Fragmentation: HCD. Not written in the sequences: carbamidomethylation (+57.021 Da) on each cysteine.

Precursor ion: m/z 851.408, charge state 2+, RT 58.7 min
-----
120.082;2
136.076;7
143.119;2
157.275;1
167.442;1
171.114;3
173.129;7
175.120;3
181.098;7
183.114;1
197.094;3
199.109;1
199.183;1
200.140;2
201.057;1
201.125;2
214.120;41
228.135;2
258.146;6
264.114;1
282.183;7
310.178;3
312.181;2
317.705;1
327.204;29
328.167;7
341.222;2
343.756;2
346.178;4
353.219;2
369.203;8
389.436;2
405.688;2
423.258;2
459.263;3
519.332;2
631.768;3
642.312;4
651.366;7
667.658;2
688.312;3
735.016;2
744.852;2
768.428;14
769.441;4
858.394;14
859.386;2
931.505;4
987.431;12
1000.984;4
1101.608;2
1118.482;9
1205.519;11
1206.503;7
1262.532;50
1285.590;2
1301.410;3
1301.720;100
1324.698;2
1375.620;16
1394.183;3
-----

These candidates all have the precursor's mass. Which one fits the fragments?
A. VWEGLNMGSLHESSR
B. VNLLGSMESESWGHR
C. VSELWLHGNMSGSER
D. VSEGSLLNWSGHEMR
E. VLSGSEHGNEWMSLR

B, sequence VNLLGSMESESWGHR. For the b and y ions, the match counts are 1 for A, 15 for B, 1 for C, 1 for D and 1 for E.

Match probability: 99%
Explained peaks:
* 143.119 = int(LG-CO)
* 171.114 = int(LG)
* 175.120 = y1
* 197.094 = b2-NH3
* 200.140 = int(NL-CO)
* 214.120 = b2
* 228.135 = int(NL)
* 258.146 = int(LGS)
* 310.178 = b3-NH3
* 312.181 = y2
* 327.204 = b3
* 341.222 = int(NLL)
* 369.203 = y3
* 423.258 = b4-NH3
* 631.768 = y11++
* 642.312 = y5
* 688.312 = y12++
* 744.852 = y13++
* 858.394 = y7
* 987.431 = y8
* 1118.482 = y9
* 1205.519 = y10
* 1262.532 = y11
* 1375.620 = y12